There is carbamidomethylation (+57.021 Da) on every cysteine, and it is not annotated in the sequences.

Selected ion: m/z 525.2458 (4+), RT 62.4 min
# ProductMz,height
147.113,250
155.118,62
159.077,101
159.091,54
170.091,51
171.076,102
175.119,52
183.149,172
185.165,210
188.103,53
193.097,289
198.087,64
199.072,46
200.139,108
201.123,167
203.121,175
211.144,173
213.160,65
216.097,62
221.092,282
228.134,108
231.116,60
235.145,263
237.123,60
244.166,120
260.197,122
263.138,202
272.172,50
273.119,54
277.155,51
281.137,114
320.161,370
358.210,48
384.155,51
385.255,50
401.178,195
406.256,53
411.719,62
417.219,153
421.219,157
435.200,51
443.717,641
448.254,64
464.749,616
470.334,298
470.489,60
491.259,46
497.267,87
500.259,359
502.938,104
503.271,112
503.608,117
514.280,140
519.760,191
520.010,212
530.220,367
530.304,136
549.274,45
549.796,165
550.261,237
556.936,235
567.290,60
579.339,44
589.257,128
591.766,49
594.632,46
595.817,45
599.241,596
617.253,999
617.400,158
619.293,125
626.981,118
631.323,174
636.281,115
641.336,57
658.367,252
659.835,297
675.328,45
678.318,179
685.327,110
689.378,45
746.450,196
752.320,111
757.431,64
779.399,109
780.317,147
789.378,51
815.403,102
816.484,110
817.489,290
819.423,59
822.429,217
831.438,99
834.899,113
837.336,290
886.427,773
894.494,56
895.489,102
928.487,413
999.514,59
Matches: {"REDESYGYVLPNHMM[+15.9949]LK": "45%", "REDESYGYVLPNHM[+15.9949]MLK": "40%"}
Taxon: Homo sapiens
Observed mass: 2096.954 Da
Fragment ions for the first candidate: 147.113 y1 | 260.197 y2 | 675.328 y5 | 789.378 y6 | 886.427 y7 | 443.717 y7++ | 999.514 y8 | 500.259 y8++ | 549.796 y9++ | 631.323 y10++ | 421.219 y10+++ | 659.835 y11++ | 401.178 b3 | 530.220 b4 | 617.253 b5 | 780.317 b6 | 837.336 b7 | 822.429 y7-CH4SO | 411.719 y7-CH4SO++ | 435.200 y7-NH3++ | 384.155 b3-NH3 | 599.241 b5-H2O | 589.257 a5 | 752.320 a6 | 320.161 internal GYV

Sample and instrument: Source species: Homo sapiens. The sample: strain: U2OS; treatment: hydroxyurea; time: 24 h; extract: His10-SUMO-2 conjugate purification (denaturing). The proteins underwent trypsin digestion. The experiment used HCD for fragmentation.